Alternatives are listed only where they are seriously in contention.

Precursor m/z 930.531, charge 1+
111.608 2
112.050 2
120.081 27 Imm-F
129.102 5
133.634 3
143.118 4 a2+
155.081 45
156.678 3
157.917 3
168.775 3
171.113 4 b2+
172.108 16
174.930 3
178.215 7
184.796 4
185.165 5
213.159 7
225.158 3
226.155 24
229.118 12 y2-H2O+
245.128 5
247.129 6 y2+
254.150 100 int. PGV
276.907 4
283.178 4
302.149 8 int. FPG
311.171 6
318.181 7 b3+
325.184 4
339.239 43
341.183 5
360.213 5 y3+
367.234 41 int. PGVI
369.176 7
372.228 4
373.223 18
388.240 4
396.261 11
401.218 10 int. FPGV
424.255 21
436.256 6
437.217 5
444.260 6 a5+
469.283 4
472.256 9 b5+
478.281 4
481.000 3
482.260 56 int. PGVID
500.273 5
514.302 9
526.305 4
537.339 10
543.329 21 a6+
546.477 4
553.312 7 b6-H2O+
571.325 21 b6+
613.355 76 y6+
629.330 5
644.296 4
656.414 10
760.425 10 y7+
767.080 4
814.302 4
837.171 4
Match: GLFPGVIDL
Confidence: 0.99
PTMs: none
Chemical formula: C45H71N9O12
Calculated monoisotopic mass: 929.5222 Da
Matched intensity: 55%
Precursor neutral mass: 929.524 Da
Residues whose order the peaks leave open: G1-L2, P4-G5, D8-L9

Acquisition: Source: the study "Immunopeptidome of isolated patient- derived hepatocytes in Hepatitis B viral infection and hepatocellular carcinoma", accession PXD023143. Origin (species): Homo sapiens. Experimental condition: extract: HLA-I bound peptides (immunoprecipitation). Digestion: none; peptides measured without protease treatment. The measurements used Orbitrap Fusion Lumos as the mass spectrometer and HCD for fragmentation.